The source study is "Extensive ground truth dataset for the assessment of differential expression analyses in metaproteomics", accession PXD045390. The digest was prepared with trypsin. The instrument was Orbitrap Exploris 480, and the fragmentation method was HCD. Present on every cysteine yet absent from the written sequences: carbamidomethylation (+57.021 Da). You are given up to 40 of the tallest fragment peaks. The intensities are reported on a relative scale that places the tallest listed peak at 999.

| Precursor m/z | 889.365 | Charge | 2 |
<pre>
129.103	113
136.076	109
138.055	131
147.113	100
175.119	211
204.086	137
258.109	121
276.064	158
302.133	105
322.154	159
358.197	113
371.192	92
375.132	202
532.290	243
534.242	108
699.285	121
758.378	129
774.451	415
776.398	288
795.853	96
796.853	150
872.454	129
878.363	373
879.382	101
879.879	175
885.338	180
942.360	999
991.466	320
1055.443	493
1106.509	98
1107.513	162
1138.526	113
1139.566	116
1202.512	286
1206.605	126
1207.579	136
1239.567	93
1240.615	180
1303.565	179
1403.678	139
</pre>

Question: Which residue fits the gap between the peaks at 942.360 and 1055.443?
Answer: Difference 113.083, in line with leucine or isoleucine (L/I) (residue mass 113.084).

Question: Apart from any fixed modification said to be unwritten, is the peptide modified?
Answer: Yes, the peptide bears oxidation on M15.

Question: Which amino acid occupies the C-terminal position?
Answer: R, that is, arginine.

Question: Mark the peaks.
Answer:
y8	942.36
y9	1055.44
y8-64	878.36
y10	1202.51
y1	175.12
y7	885.34
y11	1303.57
y2	322.15
y11-64	1239.57

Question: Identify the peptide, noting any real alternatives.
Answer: STNGDTFLGGEDFDM[Oxidation]R (90%)

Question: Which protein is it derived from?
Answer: Chaperone protein DnaK (dnaK, Q1MN11, Rhizobium johnstonii), residues 215 to 230 (other genes whose proteins hold it: 1).

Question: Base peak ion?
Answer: The m/z 942.360 peak is y8, meaning the last 8 residues (GGEDFDMR), charge 1+.

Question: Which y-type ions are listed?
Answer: y1, y2, y7, y8, y9, y10 and y11.

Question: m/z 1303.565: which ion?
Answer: m/z 1303.565 is labelled y11, which refers to the last 11 residues (TFLGGEDFDMR), charge 1+.